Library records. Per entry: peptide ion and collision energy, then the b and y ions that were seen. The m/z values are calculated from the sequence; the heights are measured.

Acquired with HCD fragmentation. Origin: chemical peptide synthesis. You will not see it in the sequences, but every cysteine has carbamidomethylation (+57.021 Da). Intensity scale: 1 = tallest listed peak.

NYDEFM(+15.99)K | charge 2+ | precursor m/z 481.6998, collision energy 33
(685.29,1.00) [y5]
(570.26,0.53) [y4]
(294.15,0.52) [y2]
(441.22,0.50) [y3]
(147.11,0.30) [y1]
(278.11,0.18) [b2]
(848.35,0.14) [y6]
(393.14,0.09) [b3]
(424.68,0.03) [y6 2+]
(522.18,0.03) [b4]
(343.15,0.01) [y5 2+]
(669.25,0.01) [b5]

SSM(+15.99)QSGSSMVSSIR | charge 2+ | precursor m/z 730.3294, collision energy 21
(643.30,1.00) [y12 2+]
(923.46,0.78) [y9]
(1010.49,0.73) [y10]
(462.27,0.64) [y4]
(1138.55,0.42) [y11]
(537.20,0.37) [b5]
(450.17,0.36) [b4]
(779.41,0.33) [y7]
(375.24,0.32) [y3]
(561.34,0.32) [y5]
(866.44,0.29) [y8]
(998.39,0.26) [b10]
(175.12,0.16) [y1]
(686.81,0.15) [y13 2+]
(322.11,0.13) [b3]
(692.38,0.12) [y6]
(681.25,0.08) [b7]
(1085.42,0.08) [b11]

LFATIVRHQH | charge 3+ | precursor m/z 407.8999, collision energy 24
(481.27,1.00) [y8 2+]
(554.80,0.59) [y9 2+]
(445.75,0.14) [y7 2+]
(156.08,0.11) [y1]
(261.16,0.09) [b2]
(676.36,0.04) [y5]
(395.23,0.04) [y6 2+]
(577.30,0.02) [y4]
(789.45,0.02) [y6]
(890.50,0.01) [y7]
(284.14,0.01) [y2]
(421.19,0.01) [y3]
(338.69,0.01) [y5 2+]
(332.20,0.01) [b3]
(533.81,0.01) [b9 2+]
(961.53,0.01) [y8]
(433.24,0.01) [b4]
(938.56,0.01) [b8]
(289.15,0.01) [y4 2+]

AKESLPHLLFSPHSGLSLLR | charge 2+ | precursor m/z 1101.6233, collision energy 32
(1673.95,1.00) [y15]
(1326.75,0.64) [y12]
(837.48,0.56) [y15 2+]
(1213.67,0.50) [y11]
(979.57,0.47) [y9]
(1066.60,0.38) [y10]
(1439.84,0.30) [y13]
(529.30,0.23) [b5]
(876.49,0.22) [b8]
(989.58,0.18) [b9]
(175.12,0.16) [y1]
(1576.90,0.15) [y14]
(937.54,0.10) [y17 2+]
(1223.68,0.10) [b11]
(788.95,0.08) [y14 2+]
(720.42,0.08) [y13 2+]

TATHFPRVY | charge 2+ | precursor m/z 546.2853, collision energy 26
(460.24,1.00) [y7 2+]
(534.30,0.90) [y4]
(681.37,0.85) [y5]
(409.72,0.79) [y6 2+]
(818.43,0.33) [y6]
(558.27,0.31) [b5]
(411.20,0.24) [b4]
(919.48,0.23) [y7]
(182.08,0.23) [y1]
(495.76,0.20) [y8 2+]
(173.09,0.18) [b2]
(455.75,0.13) [b8 2+]
(406.21,0.09) [b7 2+]
(274.14,0.07) [b3]
(437.25,0.03) [y3]
(281.15,0.02) [y2]

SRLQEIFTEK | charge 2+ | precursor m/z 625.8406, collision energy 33
(614.33,1.00) [b5]
(727.41,0.87) [b6]
(147.11,0.70) [y1]
(874.48,0.65) [b7]
(377.20,0.44) [y3]
(1104.57,0.44) [b9]
(975.53,0.35) [b8]
(276.16,0.34) [y2]
(524.27,0.25) [y4]
(485.28,0.13) [b4]
(307.67,0.10) [b5 2+]
(637.36,0.09) [y5]
(488.27,0.09) [b8 2+]
(244.14,0.08) [b2]
(766.40,0.06) [y6]
(1007.54,0.06) [y8]
(364.21,0.06) [b6 2+]
(357.22,0.05) [b3]
(894.46,0.04) [y7]
(437.74,0.03) [b7 2+]
(552.79,0.01) [b9 2+]
(582.32,0.01) [y9 2+]

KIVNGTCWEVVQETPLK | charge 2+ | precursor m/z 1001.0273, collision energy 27
(357.25,1.00) [y3]
(1660.80,0.57) [y14]
(458.30,0.50) [y4]
(715.40,0.49) [y6]
(147.11,0.44) [y1]
(814.47,0.37) [y7]
(1388.69,0.37) [y11]
(1644.81,0.35) [b14]
(913.54,0.34) [y8]
(1546.76,0.33) [y13]
(1759.87,0.33) [y15]
(1228.66,0.32) [y10]
(1286.66,0.32) [b11]
(936.98,0.29) [y16 2+]
(1187.59,0.27) [b10]
(1042.58,0.24) [y9]
(880.44,0.22) [y15 2+]
(341.25,0.20) [b3]
(1872.95,0.20) [y16]
(1489.74,0.19) [y12]
(871.43,0.17) [b15 2+]